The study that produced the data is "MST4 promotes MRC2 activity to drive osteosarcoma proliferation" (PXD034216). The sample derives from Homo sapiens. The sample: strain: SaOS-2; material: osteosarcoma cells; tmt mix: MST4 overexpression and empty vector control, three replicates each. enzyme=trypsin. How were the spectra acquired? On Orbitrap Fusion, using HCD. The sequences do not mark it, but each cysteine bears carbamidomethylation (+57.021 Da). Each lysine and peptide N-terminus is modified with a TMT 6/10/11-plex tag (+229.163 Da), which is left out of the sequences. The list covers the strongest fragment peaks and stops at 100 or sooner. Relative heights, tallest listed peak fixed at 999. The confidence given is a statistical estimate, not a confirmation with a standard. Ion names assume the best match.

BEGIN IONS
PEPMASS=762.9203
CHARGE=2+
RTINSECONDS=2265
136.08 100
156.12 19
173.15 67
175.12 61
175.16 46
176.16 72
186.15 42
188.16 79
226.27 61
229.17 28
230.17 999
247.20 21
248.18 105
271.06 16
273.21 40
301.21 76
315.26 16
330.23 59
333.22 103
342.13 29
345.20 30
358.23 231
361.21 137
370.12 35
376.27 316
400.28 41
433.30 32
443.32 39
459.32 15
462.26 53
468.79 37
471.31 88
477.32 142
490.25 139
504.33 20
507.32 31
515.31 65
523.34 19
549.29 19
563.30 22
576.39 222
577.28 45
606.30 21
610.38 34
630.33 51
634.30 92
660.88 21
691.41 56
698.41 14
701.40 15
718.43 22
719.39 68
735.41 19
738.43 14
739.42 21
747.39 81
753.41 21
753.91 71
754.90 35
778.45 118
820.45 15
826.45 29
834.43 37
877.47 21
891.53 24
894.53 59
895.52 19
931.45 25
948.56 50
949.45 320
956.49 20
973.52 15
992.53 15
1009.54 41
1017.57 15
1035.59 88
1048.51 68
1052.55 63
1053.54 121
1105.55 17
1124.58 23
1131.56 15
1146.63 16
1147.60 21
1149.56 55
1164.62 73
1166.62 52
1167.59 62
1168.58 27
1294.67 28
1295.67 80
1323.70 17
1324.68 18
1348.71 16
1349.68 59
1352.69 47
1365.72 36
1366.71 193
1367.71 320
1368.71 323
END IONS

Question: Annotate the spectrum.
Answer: {"376.27": "y1", "477.32": "y2", "576.39": "y3", "691.41": "y4", "778.45": "y5", "891.53": "y6", "948.56": "y7", "1035.59": "y8", "1164.62": "y9", "361.21": "b1", "490.25": "b2", "577.28": "b3", "634.30": "b4", "747.39": "b5", "834.43": "b6", "949.45": "b7", "1048.51": "b8", "1149.56": "b9", "459.32": "y2-H2O", "1017.57": "y8-H2O", "1146.63": "y9-H2O", "1147.60": "y9-NH3", "931.45": "b7-H2O", "1131.56": "b9-H2O", "333.22": "a1", "462.26": "a2", "549.29": "a3", "719.39": "a5", "753.91": "precursor-H2O(2+)", "230.17": "cleaved tag"}

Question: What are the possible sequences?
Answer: MESGLSDVTK, 0.99

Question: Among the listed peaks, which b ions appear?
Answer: b1, b2, b3, b4, b5, b6, b7, b8 and b9.

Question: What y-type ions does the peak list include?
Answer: y1, y2, y3, y4, y5, y6, y7, y8 and y9.